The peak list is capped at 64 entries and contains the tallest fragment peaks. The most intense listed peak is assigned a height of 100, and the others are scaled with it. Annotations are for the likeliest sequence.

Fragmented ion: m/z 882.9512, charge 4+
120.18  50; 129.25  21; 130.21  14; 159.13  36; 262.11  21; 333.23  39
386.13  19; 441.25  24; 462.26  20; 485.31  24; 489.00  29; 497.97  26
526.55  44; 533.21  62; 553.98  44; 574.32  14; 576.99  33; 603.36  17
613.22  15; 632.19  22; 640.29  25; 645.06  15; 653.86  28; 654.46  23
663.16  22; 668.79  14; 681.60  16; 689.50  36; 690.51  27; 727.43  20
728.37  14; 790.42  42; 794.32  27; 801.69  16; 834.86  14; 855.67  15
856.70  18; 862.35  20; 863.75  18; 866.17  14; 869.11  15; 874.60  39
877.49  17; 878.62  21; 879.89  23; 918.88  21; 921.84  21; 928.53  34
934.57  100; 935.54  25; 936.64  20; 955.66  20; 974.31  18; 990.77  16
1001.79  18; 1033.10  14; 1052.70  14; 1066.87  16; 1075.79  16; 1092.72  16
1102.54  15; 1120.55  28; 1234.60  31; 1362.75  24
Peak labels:
120.18: imm(F)
159.13: imm(W)
262.11: y2
333.23: y3
386.13: b4
441.25: b9²⁺
462.26: y4
485.31: b5
497.97: b10²⁺
526.55: b11²⁺
533.21: y5
576.99: b12²⁺
632.19: y6
663.16: b14²⁺
689.50: y7
790.42: y8
877.49: y9
878.62: p-H2O⁴⁺
921.84: y17²⁺
934.57: y10
935.54: y10 iso1
1001.79: b21-H2O²⁺
1102.54: y11-H2O
1120.55: y11
1234.60: y12
1362.75: y13
What it could be:
1. SGLKVPVLSLGTATFGGTDAFFQNWGSTGVAEASR	99%
PTMs: none | Chemical formula: C158H242N42O50 | Calculated monoisotopic mass: 3527.7685 Da | Precursor mass error: +2.0 ppm | Explained intensity: 52% | Residues the ladder does not order: S1-K4, P6-S9, A13-T14, F15-T18, D19-F22, S34-R35

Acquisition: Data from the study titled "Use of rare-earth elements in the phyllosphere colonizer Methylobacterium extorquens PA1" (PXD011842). Species of origin: Methylorubrum extorquens PA1. Protein cleavage by trypsin. Note that the data were acquired on Orbitrap Fusion with HCD fragmentation. MS2 resolution: low (0.5 m/z tolerance).